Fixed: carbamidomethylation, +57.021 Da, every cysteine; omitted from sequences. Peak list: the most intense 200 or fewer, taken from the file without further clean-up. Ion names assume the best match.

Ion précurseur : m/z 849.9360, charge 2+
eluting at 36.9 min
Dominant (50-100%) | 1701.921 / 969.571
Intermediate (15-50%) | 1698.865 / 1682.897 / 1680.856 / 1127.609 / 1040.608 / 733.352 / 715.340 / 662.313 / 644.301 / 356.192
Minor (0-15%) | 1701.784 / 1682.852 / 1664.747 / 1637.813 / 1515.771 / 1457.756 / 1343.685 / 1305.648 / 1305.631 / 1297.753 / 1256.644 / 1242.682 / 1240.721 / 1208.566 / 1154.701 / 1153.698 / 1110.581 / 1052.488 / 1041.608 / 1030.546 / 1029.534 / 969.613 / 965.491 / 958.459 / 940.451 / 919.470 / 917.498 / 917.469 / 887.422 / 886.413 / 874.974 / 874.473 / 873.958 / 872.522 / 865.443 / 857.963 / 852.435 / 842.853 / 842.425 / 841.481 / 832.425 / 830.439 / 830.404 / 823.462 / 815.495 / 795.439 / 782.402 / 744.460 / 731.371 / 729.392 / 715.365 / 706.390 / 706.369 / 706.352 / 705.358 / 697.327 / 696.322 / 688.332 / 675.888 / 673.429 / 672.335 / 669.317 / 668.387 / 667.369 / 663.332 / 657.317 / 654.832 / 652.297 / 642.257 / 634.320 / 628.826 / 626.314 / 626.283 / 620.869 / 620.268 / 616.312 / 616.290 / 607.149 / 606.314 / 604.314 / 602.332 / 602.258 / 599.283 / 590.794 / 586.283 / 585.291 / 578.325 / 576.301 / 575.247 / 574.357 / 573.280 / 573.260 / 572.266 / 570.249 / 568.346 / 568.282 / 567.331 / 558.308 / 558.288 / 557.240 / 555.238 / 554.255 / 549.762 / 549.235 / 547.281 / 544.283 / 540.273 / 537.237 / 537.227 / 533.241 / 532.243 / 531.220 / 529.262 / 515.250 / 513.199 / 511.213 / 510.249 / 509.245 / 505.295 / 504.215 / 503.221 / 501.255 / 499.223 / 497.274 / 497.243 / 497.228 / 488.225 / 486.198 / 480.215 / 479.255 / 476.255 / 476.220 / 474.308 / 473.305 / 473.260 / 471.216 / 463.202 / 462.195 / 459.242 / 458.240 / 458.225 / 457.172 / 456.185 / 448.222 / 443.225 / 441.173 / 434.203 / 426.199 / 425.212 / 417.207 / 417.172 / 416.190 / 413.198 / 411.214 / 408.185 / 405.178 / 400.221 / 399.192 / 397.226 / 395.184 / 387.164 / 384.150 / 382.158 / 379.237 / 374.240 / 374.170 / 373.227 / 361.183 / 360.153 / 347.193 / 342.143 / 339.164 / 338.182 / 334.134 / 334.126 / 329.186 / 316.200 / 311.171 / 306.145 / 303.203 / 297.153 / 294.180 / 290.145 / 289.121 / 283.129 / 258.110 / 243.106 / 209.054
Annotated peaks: 243.11 = b2; 290.15 = y2; 338.18 = b3-H2O; 339.16 = b3-NH3; 356.19 = b3; 361.18 = y3; 425.21 = b4-H2O; 426.20 = b4-NH3; 443.23 = b4; 459.24 = y8^2; 554.26 = b5-H2O; 555.24 = b5-NH3; 572.27 = b5; 585.29 = y5-NH3; 602.33 = y5; 628.83 = y11^2; 652.30 = b6-NH3; 663.33 = y12-H2O^2; 669.32 = b6; 672.34 = y12^2; 731.37 = y6; 782.40 = b7; 830.44 = y7; 917.47 = y8; 1030.55 = y9; 1110.58 = y10-NH3; 1127.61 = y10; 1208.57 = b11-NH3; 1256.64 = y11; 1343.69 = y12; 1698.87 = precursor
Possible sequences:
#1 QNLSEPLSVEQLADR | 0.99
Precursor error: -0.6 ppm | Cleavages seen: 11 of 14 | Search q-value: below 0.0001 | Taxon: Caulobacter vibrioides | Observed mass: 1697.857 Da | Stretches of unproven order: Q1-N2, Q11-L12, D14-R15

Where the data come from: The material is from Caulobacter vibrioides NA1000. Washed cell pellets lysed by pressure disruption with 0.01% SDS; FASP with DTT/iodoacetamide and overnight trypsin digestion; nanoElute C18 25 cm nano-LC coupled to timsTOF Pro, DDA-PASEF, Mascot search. Recorded for this sample: strain: NA1000; material: whole cells. Proteins were digested with trypsin. Measurements were performed with timsTOF Pro as the instrument.